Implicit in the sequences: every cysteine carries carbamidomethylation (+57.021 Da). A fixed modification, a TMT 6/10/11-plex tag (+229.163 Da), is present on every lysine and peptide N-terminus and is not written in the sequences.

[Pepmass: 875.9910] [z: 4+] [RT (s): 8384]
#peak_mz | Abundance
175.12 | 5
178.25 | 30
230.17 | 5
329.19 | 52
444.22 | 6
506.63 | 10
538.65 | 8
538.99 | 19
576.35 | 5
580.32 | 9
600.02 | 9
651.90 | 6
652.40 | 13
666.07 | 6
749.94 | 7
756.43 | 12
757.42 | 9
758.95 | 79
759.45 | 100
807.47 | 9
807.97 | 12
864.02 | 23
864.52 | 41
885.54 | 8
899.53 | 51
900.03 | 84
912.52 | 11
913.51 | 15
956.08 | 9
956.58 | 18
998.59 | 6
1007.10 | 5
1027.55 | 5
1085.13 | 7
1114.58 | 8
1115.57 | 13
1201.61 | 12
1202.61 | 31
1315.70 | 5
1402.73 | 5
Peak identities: y1 +R 175.12 | y3 +GP 329.19 | y4 +N[Deamidated] 444.22 | y7 +LTV 757.42 | y9 +GV 913.51 | y11 +SD 1115.57 | y12 +S 1202.61 | b7²⁺ 651.90 | b9²⁺ +VD 758.95 | b10²⁺ +P 807.47 | b10³⁺ 538.65 | b11²⁺ +L 864.02 | b11³⁺ 576.35 | b12²⁺ +A 899.53 | b12³⁺ 600.02 | b13²⁺ +I 956.08 | b9-H2O²⁺ 749.94 | cleaved tag 230.17 | b9²⁺ 13C 759.45 | b10²⁺ 13C 807.97 | b11²⁺ 13C 864.52 | b12²⁺ 13C 900.03 | b13²⁺ 13C 956.58
Shortlist:
1. KYRIPADVDPLAITSSLSSDGVLTVN[Deamidated]GPR - fairly high, 90%
Modified residues: deamidation on N26
Formula: C149[13C]8H260N38[15N]2O49
Theoretical neutral mass: 3499.9292 Da
Mass error: +1.6 ppm
Share of listed intensity explained: 78%
Measured neutral mass: 3499.935 Da
Residues the ladder does not order: K1-D7, V8-D9, T14-L17, S19-D20, G21-V22, L23-V25, G27-P28

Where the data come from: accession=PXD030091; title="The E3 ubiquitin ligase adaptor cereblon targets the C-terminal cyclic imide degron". The study covers Homo sapiens and Bos taurus. Recorded for this sample: material: eye lens; extract: tryptic peptides, high-pH reversed-phase fraction; fraction: 4. Peptides were produced with trypsin as the protease. Instrument and fragmentation method: Orbitrap Fusion Lumos, HCD.